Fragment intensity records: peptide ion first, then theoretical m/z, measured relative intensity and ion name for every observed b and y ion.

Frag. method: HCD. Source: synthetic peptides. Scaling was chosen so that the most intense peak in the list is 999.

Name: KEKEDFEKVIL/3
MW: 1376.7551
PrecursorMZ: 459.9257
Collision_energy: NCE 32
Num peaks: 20
132.102 999 y1
245.186 296 y2
258.145 197 b2
315.658 148 b5^2
389.193 49 b6^2
453.714 49 b7^2
472.349 99 y4
515.282 49 b4
517.761 567 b8^2
560.816 49 y9^2
567.295 925 b9^2
601.392 74 y5
623.838 271 b10^2
625.337 49 y10^2
630.309 123 b5
777.378 111 b6
906.420 407 b7
992.530 12 y8
1034.515 111 b8
1133.584 37 b9

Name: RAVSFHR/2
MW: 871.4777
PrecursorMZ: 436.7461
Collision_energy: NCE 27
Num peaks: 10
175.119 999 y1
312.178 40 y2
349.690 110 b6^2
358.696 50 y6^2
414.246 50 b4
546.278 100 y4
561.314 230 b5
645.347 130 y5
698.373 749 b6
716.384 320 y6

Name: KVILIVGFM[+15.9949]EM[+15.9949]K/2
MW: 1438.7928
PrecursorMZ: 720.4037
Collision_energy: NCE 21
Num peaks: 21
147.113 40 y1
228.171 150 b2
294.148 120 y2
341.255 250 b3
423.191 60 y3
454.339 420 b4
567.423 769 b5
570.226 60 y4
606.822 60 y10^2
666.491 789 b6
717.295 210 y5
723.513 140 b7
774.316 999 y6
870.581 40 b8
873.384 909 y7
986.469 629 y8
1017.617 50 b9
1099.553 470 y9
1146.659 50 b10
1212.637 509 y10
1311.705 220 y11

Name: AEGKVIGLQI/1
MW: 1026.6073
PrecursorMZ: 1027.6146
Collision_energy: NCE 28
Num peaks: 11
260.160 80 y2
386.203 260 b4
430.266 40 y4
485.272 689 b5
543.350 230 y5
598.356 999 b6
642.419 90 y6
655.377 350 b7
768.461 839 b8
827.535 240 y8
896.520 559 b9

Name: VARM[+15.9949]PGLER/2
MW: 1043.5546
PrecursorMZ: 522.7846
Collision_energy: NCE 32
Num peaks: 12
171.113 150 b2
175.119 999 y1
314.665 40 b6^2
327.214 280 b3
435.729 40 b8^2
437.732 50 y7^2
474.249 120 b4
571.320 490 y5
628.324 70 b6
718.355 130 y6
741.408 90 b7
870.450 260 b8

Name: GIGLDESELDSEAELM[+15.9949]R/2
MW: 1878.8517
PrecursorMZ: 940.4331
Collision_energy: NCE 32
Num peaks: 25
171.113 629 b2
175.119 210 y1
228.134 999 b3
322.154 170 y2
341.218 100 b4
435.238 290 y3
456.245 100 b5
564.281 220 y4
585.288 80 b6
635.318 340 y5
672.320 40 b7
764.361 160 y6
801.362 90 b8
851.393 649 y7
914.447 30 b9
966.420 839 y8
1029.474 20 b10
1079.504 649 y9
1208.546 390 y10
1295.578 589 y11
1424.621 250 y12
1445.628 10 b14
1539.648 390 y13
1652.732 20 y14
1709.753 70 y15

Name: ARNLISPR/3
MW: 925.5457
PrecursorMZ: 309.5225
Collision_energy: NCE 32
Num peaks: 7
175.119 539 y1
228.146 240 b2
272.172 260 y2
342.188 999 b3
359.204 899 y3
455.272 519 b4
472.288 130 y4

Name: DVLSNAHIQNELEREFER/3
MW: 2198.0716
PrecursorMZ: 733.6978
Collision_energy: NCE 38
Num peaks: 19
175.119 939 y1
215.103 799 b2
226.119 70 y3^2
304.162 30 y2
328.187 180 b3
451.230 130 y3
489.754 160 y7^2
580.273 160 y4
611.297 50 y9^2
675.326 460 y10^2
731.868 819 y11^2
732.360 589 b13^2
736.374 80 y5
737.358 150 b7
800.397 709 y12^2
835.916 460 y13^2
892.937 330 y14^2
936.453 999 y15^2
992.995 350 y16^2

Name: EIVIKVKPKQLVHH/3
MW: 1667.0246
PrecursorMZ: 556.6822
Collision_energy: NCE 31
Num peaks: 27
156.077 999 y1
243.134 450 b2
293.136 120 y2
317.177 10 y5^2
342.202 230 b3
392.204 40 y3
429.751 140 y7^2
455.286 30 b4
493.798 110 y8^2
505.288 50 y4
518.350 30 b9^2
543.333 190 y9^2
583.381 20 b5
607.380 559 y10^2
633.347 80 y5
663.922 569 y11^2
682.450 50 b6
688.455 30 b12^2
713.456 619 y12^2
756.985 280 b13^2
761.442 20 y6
769.998 20 y13^2
810.545 10 b7
858.494 200 y7
986.589 50 y8
1035.693 20 b9
1085.658 30 y9

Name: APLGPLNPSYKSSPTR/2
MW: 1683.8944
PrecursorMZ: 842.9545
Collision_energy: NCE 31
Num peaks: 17
169.097 230 b2
175.119 60 y1
282.181 50 b3
339.203 170 b4
460.251 60 y4
547.283 170 y5
549.340 60 b6
663.382 180 b7
673.857 400 y12^2
702.367 799 y13^2
758.910 220 y14^2
807.436 480 y15^2
1022.527 999 y9
1136.569 240 y10
1346.706 230 y12
1403.728 240 y13
1516.812 200 y14

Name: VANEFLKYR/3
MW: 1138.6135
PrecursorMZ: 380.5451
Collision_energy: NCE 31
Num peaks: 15
171.113 180 b2
175.119 460 y1
233.642 20 y3^2
285.156 20 b3
290.184 40 y4^2
338.182 589 y2
363.719 270 y5^2
428.240 230 y6^2
466.277 719 y3
485.261 579 y7^2
520.780 939 y8^2
579.361 869 y4
726.430 999 y5
855.472 519 y6
969.515 40 y7

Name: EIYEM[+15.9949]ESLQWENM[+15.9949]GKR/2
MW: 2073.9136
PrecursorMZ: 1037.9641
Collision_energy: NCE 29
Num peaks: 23
175.119 589 y1
243.134 400 b2
360.235 320 y3
406.197 190 b3
507.271 150 y4
535.240 210 b4
621.314 380 y5
682.275 130 b5
697.330 60 y11^2
750.356 559 y6
770.848 310 y12^2
811.318 120 b6
835.369 310 y13^2
898.350 160 b7
916.901 619 y14^2
936.436 999 y7
1011.434 110 b8
1064.494 779 y8
1139.493 70 b9
1177.578 370 y9
1264.610 539 y10
1393.653 330 y11
1540.688 160 y12

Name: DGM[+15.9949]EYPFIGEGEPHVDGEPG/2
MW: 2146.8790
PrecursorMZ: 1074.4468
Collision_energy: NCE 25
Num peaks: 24
173.092 490 y2
320.091 220 b3
449.134 569 b4
573.251 20 y6
612.197 999 b5
709.250 60 b6
768.852 260 y15^2
807.363 400 y8
850.384 200 y16^2
856.318 180 b7
914.905 30 y17^2
936.406 40 y9
969.402 559 b8
988.423 210 y18^2
993.427 190 y10
1016.933 20 y19^2
1026.424 50 b9
1122.470 60 y11
1155.466 70 b10
1179.491 799 y12
1292.575 130 y13
1341.530 40 b12
1439.644 20 y14
1536.697 250 y15

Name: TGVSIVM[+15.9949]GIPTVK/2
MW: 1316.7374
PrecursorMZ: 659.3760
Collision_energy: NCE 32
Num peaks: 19
147.113 80 y1
159.076 220 b2
246.181 80 y2
258.145 180 b3
345.177 140 b4
347.229 40 y3
381.215 30 y7^2
430.749 110 y8^2
444.282 999 y4
458.261 60 b5
530.807 20 y10^2
557.366 30 y5
614.387 240 y6
761.423 330 y7
860.491 490 y8
874.470 20 b9
973.575 120 y9
1060.607 310 y10
1159.676 10 y11